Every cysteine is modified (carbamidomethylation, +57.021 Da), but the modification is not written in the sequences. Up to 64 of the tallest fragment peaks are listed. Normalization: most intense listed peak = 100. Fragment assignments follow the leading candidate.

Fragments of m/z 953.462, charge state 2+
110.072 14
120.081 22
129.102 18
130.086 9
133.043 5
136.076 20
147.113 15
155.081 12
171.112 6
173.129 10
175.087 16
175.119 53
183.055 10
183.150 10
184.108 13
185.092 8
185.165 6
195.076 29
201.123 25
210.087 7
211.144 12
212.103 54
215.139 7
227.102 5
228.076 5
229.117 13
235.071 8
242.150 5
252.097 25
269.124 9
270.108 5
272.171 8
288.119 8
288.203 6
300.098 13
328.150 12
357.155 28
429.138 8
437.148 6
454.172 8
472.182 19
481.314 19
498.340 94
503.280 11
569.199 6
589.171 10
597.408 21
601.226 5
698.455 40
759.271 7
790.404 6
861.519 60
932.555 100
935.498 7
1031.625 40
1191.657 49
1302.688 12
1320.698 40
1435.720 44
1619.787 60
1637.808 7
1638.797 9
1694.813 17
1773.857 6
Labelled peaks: 175.119 y1 | 288.203 y2 | 498.340 y4 | 597.408 y5 | 698.455 y6 | 861.519 y7 | 932.555 y8 | 1031.625 y9 | 1191.657 y10 | 1320.698 y11 | 1435.720 y12 | 1637.808 y13 | 1694.813 y14 | 212.103 b2 | 269.124 b3 | 481.314 y4-NH3 | 1302.688 y11-H2O | 1619.787 y13-H2O | 1773.857 y15-H2O | 195.076 b2-NH3 | 252.097 b3-NH3 | 454.172 b4-NH3 | 569.199 b5-NH3 | 184.108 a2 | 155.081 int. PG | 171.112 int. VA | 173.129 int. TV-CO | 183.150 int. PL-CO | 201.123 int. TV | 211.144 int. PL | 357.155 int. PGW[+15.9949] | 472.182 int. PGW[+15.9949]D | 601.226 int. PGW[+15.9949]DE | 133.043 imm. C(cam) | 136.076 imm. Y
Best hit: NPGW[+15.9949]DECVAYTVPLIR (prob. 90%)
Modified residues: oxidation on W4 | Elemental formula: C85H128N22O26S | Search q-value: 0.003 | Measured neutral mass: 1904.909 Da | Order not fixed by the main ion series: N1-P2, P13-L14

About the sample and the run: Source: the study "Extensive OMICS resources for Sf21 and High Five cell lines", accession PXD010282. The study's record names Spodoptera frugiperda and Trichoplusia ni. Conditions of this sample: strain: Sf21; material: cells; extract: tryptic peptides, high pH reversed-phase prefractionated; method: MaxQuant Andromeda peak list, HCD FTMS. Digested with trypsin. Fragment peaks have been charge-reduced to 1+ wherever their charge could be determined.